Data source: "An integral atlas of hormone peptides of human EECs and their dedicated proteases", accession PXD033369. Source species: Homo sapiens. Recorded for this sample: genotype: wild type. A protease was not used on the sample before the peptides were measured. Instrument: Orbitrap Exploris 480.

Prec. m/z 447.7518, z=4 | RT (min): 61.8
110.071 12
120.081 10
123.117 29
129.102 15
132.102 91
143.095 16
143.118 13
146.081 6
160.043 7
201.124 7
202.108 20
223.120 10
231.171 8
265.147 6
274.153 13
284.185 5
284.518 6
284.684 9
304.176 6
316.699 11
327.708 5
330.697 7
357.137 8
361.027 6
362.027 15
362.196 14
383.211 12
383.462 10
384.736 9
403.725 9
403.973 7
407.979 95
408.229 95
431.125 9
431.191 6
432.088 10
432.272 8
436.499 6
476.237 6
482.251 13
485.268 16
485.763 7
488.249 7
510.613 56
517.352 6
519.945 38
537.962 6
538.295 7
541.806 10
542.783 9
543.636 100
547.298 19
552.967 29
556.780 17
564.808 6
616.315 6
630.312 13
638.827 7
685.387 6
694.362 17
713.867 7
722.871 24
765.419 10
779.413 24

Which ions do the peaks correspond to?
132.102 is y1, 231.171 is y2, 564.808 is y10 2+, 304.176 is b2, 432.272 is b3, 547.298 is b4, 274.153 is b4 2+, 330.697 is b5 2+, 488.249 is b8 2+, 556.780 is b9 2+, 630.312 is b10 2+, 694.362 is b11 2+, 722.871 is b12 2+, 482.251 is b12 3+, 779.413 is b13 2+, 519.945 is b13 3+, 552.967 is b14 3+, 265.147 is b4-H2O 2+, 713.867 is b12-H2O 2+, 110.071 is immonium H, 120.081 is immonium F

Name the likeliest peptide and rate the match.
RFKDLGEEHFKGLVL
Confidence: 99%